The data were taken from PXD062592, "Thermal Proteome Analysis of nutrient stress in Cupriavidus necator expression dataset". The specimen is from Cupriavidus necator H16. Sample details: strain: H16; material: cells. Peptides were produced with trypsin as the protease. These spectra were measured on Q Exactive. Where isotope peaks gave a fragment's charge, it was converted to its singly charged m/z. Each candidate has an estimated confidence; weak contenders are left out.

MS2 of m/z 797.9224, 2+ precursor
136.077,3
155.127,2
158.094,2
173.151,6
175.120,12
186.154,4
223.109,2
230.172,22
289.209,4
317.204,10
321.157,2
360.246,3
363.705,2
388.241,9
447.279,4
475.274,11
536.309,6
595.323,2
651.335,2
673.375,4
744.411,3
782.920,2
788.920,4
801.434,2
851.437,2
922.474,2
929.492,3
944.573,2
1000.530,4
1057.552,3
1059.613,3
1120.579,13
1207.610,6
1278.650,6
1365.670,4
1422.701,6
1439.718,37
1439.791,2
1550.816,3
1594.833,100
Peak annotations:
* 175.120 = y1 +R
* 595.323 = y5
* 851.437 = y8 +GQA
* 922.474 = y9 +A
* 1120.579 = y11 +PT
* 1207.610 = y12 +S
* 1278.650 = y13 +A
* 317.204 = b1 +(+229.16)-S
* 388.241 = b2 +A
* 475.274 = b3 +S
* 673.375 = b5 +PT
* 744.411 = b6 +A
* 801.434 = b7 +G
* 929.492 = b8 +Q
* 1000.530 = b9 +A
* 1057.552 = b10 +G
* 158.094 = y1-NH3
* 321.157 = y2-NH3
* 289.209 = a1
* 360.246 = a2
* 447.279 = a3
* 788.920 = p-H2O++
* 136.077 = imm(Y)
* 230.172 = tag ion
Proposed peptides:
1. (+229.16)-SASPTAGQAGLSYR	0.99
Modified residues: a TMT 6/10/11-plex tag on the N-terminus; Chemical formula: C65[13C]4H112N19[15N]O23; Monoisotopic mass: 1593.8314 Da; Error: -0.7 ppm; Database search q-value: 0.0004; Source protein: Phosphoribosylformylglycinamidine cyclo-ligase (purM, Q0K769); Precursor neutral mass: 1593.830 Da; Order not fixed by the main ion series: P4-T5, L11-Y13